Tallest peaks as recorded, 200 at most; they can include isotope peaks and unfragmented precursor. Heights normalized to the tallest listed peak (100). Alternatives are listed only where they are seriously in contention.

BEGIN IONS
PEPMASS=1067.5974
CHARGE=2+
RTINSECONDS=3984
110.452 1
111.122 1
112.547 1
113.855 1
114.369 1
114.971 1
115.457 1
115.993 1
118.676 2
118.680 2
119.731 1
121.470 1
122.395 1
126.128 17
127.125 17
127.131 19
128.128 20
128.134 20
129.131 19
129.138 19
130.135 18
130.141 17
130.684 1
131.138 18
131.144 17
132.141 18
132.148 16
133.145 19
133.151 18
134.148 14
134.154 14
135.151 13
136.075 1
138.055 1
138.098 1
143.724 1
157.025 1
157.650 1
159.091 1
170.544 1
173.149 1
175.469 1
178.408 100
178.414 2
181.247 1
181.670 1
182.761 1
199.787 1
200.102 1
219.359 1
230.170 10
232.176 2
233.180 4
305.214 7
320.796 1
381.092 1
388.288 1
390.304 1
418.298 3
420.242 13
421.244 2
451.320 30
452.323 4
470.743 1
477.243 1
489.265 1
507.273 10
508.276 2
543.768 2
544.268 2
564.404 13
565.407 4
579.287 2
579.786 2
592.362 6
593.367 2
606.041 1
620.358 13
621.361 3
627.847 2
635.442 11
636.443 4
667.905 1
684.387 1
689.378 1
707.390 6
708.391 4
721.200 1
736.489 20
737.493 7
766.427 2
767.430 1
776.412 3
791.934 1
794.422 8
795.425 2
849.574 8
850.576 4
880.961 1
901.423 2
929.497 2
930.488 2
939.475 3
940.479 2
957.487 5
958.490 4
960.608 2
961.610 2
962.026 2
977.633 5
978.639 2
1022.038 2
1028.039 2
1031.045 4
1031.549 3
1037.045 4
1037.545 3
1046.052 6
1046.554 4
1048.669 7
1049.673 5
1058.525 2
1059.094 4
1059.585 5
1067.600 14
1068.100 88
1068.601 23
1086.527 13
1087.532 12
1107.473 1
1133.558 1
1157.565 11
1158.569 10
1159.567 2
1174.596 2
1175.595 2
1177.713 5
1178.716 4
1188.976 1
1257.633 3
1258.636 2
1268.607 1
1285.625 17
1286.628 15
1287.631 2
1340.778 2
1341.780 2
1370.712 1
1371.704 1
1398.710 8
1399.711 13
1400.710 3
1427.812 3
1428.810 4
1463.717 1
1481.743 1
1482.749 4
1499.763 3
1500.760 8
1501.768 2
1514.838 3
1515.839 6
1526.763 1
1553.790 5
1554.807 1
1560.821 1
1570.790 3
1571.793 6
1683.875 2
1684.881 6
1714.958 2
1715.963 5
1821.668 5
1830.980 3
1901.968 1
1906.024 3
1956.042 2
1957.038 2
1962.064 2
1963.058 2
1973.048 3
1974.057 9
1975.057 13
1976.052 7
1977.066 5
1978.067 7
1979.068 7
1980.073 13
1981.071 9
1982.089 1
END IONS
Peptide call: [TMTpro]-DSISSYEAQITALK[TMTpro]
Certainty: 0.99
Modified residues: a TMTpro tag on the N-terminus and a TMTpro tag on K14 | Formula: C82[13C]14H158N18[15N]4O31 | Calculated mass: 2133.1814 Da | Intensity explained: 60% | Species: Homo sapiens | Order not fixed by the main ion series: none
Peak annotations: 451.320 = y1 +K[TMTpro] | 564.404 = y2 +L | 635.442 = y3 +A | 736.489 = y4 +T | 849.574 = y5 +I | 977.633 = y6 +Q | 1048.669 = y7 +A | 1177.713 = y8 +E | 1340.778 = y9 +Y | 1427.812 = y10 +S | 1514.838 = y11 +S | 1714.958 = y13 +SI | 420.242 = b1 +[TMTpro]-D | 507.273 = b2 +S | 620.358 = b3 +I | 707.390 = b4 +S | 794.422 = b5 +S | 957.487 = b6 +Y | 1086.527 = b7 +E | 1157.565 = b8 +A | 1285.625 = b9 +Q | 1398.710 = b10 +I | 1499.763 = b11 +T | 1570.790 = b12 +A | 1683.875 = b13 +L | 960.608 = y6-17 | 489.265 = b2-18 | 689.378 = b4-18 | 776.412 = b5-18 | 939.475 = b6-18 | 1268.607 = b9-17 | 1481.743 = b11-18 | 592.362 = a3 | 766.427 = a5 | 929.497 = a6 | 1257.633 = a9 | 1370.712 = a10 | 1059.094 = precursor-17(2+) | 1067.600 = precursor(2+) | 200.102 = internal AQ | 136.075 = imm(Y) | 305.214 = whole tag | 126.128 = reporter ion | 127.125 = reporter ion | 127.131 = reporter ion | 128.128 = reporter ion | 128.134 = reporter ion | 129.131 = reporter ion | 129.138 = reporter ion | 130.135 = reporter ion | 130.141 = reporter ion | 131.138 = reporter ion | 131.144 = reporter ion | 132.141 = reporter ion | 132.148 = reporter ion | 133.145 = reporter ion | 133.151 = reporter ion | 134.148 = reporter ion | 134.154 = reporter ion | 135.151 = reporter ion | 421.244 = b1 13C | 452.323 = y1 13C | 508.276 = b2 13C | 565.407 = y2 13C | 593.367 = a3 13C | 621.361 = b3 13C | 636.443 = y3 13C | 708.391 = b4 13C | 737.493 = y4 13C | 767.430 = a5 13C | 795.425 = b5 13C | 850.576 = y5 13C | 940.479 = b6-18 13C | 958.490 = b6 13C | 961.610 = y6-17 13C | 978.639 = y6 13C | 1049.673 = y7 13C | 1087.532 = b7 13C | 1158.569 = b8 13C | 1159.567 = b8 13C2 | 1178.716 = y8 13C | 1258.636 = a9 13C | 1286.628 = b9 13C | 1287.631 = b9 13C2 | 1341.780 = y9 13C | 1371.704 = a10 13C | 1399.711 = b10 13C | 1400.710 = b10 13C2 | 1428.810 = y10 13C

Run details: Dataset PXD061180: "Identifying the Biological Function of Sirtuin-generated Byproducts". Sample: Homo sapiens. Conditions of this sample: strain: HCT116; material: cell lysate; extract: soluble fraction after 48-58 °C heat gradient; multiplexed treatments: water control, O-acetyl-ADP-ribose, ADP-ribose, nicotinamide, NAD, AMP (1 mM each). Proteins were cut into peptides with trypsin. Acquisition: HCD on Orbitrap Fusion Lumos.